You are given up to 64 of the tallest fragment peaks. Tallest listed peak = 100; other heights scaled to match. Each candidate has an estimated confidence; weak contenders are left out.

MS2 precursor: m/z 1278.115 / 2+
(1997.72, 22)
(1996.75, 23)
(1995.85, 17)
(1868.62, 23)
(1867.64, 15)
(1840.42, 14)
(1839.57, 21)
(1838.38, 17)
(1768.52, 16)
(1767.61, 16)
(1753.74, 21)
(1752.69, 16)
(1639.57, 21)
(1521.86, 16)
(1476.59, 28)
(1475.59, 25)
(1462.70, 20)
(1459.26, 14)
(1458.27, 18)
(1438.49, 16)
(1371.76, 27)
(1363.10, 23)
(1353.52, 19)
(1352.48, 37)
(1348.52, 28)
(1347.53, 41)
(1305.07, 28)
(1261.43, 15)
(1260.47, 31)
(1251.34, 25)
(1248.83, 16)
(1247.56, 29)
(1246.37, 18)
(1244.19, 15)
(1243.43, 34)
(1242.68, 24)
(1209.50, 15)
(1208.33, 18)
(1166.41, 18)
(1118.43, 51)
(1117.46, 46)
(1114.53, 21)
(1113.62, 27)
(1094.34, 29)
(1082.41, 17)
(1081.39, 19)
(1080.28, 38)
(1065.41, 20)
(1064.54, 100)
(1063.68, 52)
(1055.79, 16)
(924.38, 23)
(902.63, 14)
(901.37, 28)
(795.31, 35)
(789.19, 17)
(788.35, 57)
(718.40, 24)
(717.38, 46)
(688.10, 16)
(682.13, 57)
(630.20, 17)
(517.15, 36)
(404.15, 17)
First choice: DTLVMGADNYQTESEIASLLAEGK 0.99
Mods: none
Share of listed intensity explained: 45%
Bonds covered: 15 of 23
Peaks accounted for:
(1997.72, 22) "unknown"
(1996.75, 23) "y19 isotope"
(1995.85, 17) "y19"
(1868.62, 23) "unknown"
(1867.64, 15) "y17"
(1840.42, 14) "unknown"
(1839.57, 21) "unknown"
(1838.38, 17) "unknown"
(1768.52, 16) "b16 isotope"
(1767.61, 16) "b16"
(1753.74, 21) "y16 isotope"
(1752.69, 16) "y16"
(1639.57, 21) "unknown"
(1521.86, 16) "unknown"
(1476.59, 28) "y14 isotope"
(1475.59, 25) "y14"
(1462.70, 20) "unknown"
(1459.26, 14) "unknown"
(1458.27, 18) "unknown"
(1438.49, 16) "b13"
(1371.76, 27) "unknown"
(1363.10, 23) "unknown"
(1353.52, 19) "unknown"
(1352.48, 37) "unknown"
(1348.52, 28) "y13 isotope"
(1347.53, 41) "y13"
(1305.07, 28) "unknown"
(1261.43, 15) "unknown"
(1260.47, 31) "unknown"
(1251.34, 25) "unknown"
(1248.83, 16) "unknown"
(1247.56, 29) "unknown"
(1246.37, 18) "y12"
(1244.19, 15) "unknown"
(1243.43, 34) "unknown"
(1242.68, 24) "unknown"
(1209.50, 15) "b11 isotope"
(1208.33, 18) "b11"
(1166.41, 18) "unknown"
(1118.43, 51) "unknown"
(1117.46, 46) "y11"
(1114.53, 21) "unknown"
(1113.62, 27) "y21²⁺"
(1094.34, 29) "unknown"
(1082.41, 17) "unknown"
(1081.39, 19) "b10 isotope"
(1080.28, 38) "b10"
(1065.41, 20) "unknown"
(1064.54, 100) "unknown"
(1063.68, 52) "y20²⁺"
(1055.79, 16) "unknown"
(924.38, 23) "unknown"
(902.63, 14) "unknown"
(901.37, 28) "y9"
(795.31, 35) "unknown"
(789.19, 17) "y8 isotope"
(788.35, 57) "y8"
(718.40, 24) "y7 isotope"
(717.38, 46) "y7"
(688.10, 16) "b7"
(682.13, 57) "unknown"
(630.20, 17) "y6"
(517.15, 36) "y5"
(404.15, 17) "y4"

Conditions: Digestion of the proteins employed trypsin. Fragmented by CID. The fragment scans are low resolution (about ±0.5 m/z).